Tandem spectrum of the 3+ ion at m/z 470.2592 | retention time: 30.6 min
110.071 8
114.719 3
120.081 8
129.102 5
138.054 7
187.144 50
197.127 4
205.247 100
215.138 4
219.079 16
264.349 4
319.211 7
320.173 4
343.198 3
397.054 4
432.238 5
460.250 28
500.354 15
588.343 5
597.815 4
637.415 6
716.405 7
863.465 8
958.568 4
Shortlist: {"TLAM(+15.99)IFQKPSTR": "highly likely"}
Mass error: +1.0 ppm; Cleavages seen: 5 of 11; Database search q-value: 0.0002; Species: Pyrococcus furiosus; Order taken from the database: T1-L2, A3-I5, P9-R12
Peak labels: 187.144 (a2); 460.250 (y4); 863.465 (y7); 120.081 (imm F); 716.405 (y6); 588.343 (y5); 432.238 (y7²⁺); 597.815 (y10²⁺); 215.138 (b2); 197.127 (b2-H2O)

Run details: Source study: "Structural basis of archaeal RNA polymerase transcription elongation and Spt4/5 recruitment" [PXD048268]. This sample is of Pyrococcus furiosus origin. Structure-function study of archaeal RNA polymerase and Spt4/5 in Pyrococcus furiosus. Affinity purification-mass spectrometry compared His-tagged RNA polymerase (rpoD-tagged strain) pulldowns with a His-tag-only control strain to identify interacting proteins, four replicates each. Recorded for this sample: strain: HisOnly; material: His-tag affinity eluate from cell lysate; genotype: plasmid expressing 6xHis-tag only; treatment: pulldown bait: His-tag only (control); time: 12 hours growth; medium: half-strength SME with yeast extract, peptone, pyruvate; setting: 95 °C, anaerobic. The peptides result from digestion with trypsin. The instrument in this experiment was Q Exactive HF.